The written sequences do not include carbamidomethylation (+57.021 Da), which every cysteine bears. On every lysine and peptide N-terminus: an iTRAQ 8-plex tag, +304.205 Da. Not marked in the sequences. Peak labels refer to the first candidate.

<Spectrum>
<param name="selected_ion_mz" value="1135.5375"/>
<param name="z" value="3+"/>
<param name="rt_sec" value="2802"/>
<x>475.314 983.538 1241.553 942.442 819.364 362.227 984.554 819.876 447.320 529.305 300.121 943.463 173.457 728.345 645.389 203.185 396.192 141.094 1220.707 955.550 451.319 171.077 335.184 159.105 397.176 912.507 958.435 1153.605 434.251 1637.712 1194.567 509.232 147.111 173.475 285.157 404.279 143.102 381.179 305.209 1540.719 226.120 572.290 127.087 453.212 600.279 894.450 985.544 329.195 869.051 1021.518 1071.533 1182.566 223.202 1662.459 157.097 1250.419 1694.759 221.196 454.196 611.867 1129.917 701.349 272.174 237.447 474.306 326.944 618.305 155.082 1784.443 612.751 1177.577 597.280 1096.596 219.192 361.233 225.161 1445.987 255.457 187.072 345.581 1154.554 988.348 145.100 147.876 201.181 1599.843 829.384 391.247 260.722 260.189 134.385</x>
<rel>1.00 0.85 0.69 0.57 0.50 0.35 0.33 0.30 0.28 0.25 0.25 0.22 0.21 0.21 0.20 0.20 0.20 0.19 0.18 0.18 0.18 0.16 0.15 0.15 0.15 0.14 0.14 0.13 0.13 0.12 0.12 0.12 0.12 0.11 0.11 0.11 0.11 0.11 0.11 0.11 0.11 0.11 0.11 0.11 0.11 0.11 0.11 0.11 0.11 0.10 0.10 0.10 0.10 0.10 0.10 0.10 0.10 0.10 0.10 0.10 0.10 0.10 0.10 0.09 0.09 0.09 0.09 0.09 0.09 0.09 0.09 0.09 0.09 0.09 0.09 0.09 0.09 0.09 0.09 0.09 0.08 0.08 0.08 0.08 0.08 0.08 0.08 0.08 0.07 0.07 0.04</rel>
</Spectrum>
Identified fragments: 226.120 is int. PGA | 272.174 is y2 | 305.209 is intact tag | 329.195 is y3 | 362.227 is b1 | 381.179 is int. P[Oxidation]GP[Oxidation]P | 447.320 is a2 | 475.314 is b2 | 509.232 is int. P[Oxidation]GP[Oxidation]PGA | 597.280 is y6-NH3 | 600.279 is int. P[Oxidation]GPQGF | 645.389 is b4 | 701.349 is y7 | 819.364 is y17^2 | 829.384 is y9 | 912.507 is b7 | 942.442 is y10 | 955.550 is a8 | 983.538 is b8 | 1096.596 is b9 | 1153.605 is b10 | 1241.553 is y13 | 1637.712 is y17 | 1694.759 is y18
Peptide: GLP[Oxidation]GP[Oxidation]PGAP[Oxidation]GPQGFQGPP[Oxidation]GEP[Oxidation]GEP[Oxidation]GASGPMGPR
Confidence in the match: 20%
Alternative assignments: GLP[Oxidation]GPP[Oxidation]GAP[Oxidation]GPQGFQGP[Oxidation]PGEP[Oxidation]GEP[Oxidation]GASGPMGPR [20%]
The site of the modification is ambiguous.
Precursor neutral mass: 3403.591 Da

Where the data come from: In terms of species, the sample is from Sus scrofa domesticus. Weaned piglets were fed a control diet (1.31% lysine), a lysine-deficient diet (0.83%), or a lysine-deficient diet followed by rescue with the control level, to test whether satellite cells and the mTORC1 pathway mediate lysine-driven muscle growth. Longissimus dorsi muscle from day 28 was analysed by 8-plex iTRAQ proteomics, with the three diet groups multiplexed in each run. Muscle lysed in SDS/urea buffer with PMSF, reduced with TCEP, alkylated with iodoacetamide, trypsin digested, iTRAQ 8-plex labelled, pooled and fractionated; nano-LC-MS/MS on an Orbitrap instrument. Recorded for this sample: run type: fraction series; strain: Duroc x Landrace x Large White crossbred; material: longissimus dorsi skeletal muscle; multiplexed diets: control (1.31% lysine), lysine deficiency (0.83% lysine), lysine rescue, pooled reference; fraction: 14. The proteins had been digested by trypsin. Tandem mass spectra were obtained on Orbitrap Fusion by means of HCD fragmentation.